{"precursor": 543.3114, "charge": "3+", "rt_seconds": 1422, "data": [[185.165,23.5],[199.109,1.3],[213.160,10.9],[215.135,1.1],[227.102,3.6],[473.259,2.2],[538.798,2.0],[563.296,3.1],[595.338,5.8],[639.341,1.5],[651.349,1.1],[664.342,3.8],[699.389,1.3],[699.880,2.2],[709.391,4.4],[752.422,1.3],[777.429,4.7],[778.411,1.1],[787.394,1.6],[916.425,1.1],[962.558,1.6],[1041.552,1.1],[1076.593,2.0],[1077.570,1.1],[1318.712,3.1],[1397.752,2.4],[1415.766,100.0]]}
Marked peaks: {"y5": 563.296, "y6 +T": 664.342, "y7 +L": 777.429, "y10 +NGK": 1076.593, "y10++": 538.798, "y11++ +L": 595.338, "y12 +E": 1318.712, "y13 +P": 1415.766, "b2 +VI": 213.160, "y9-NH3++": 473.259, "y12-NH3++": 651.349, "y13-H2O": 1397.752, "y13-H2O++": 699.389, "y13-NH3++": 699.880, "a2": 185.165, "int(PE-CO)": 199.109, "int(PE)": 227.102, "int(PELNGK)": 639.341}
First choice: VIPELNGKLTGMSLR (50%); else VLPELNGKITGMSLR (50%)
Mass alone cannot separate the I and L versions.

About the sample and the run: Proteolytic enzyme: trypsin. Spectra were acquired on TripleTOF 6600+.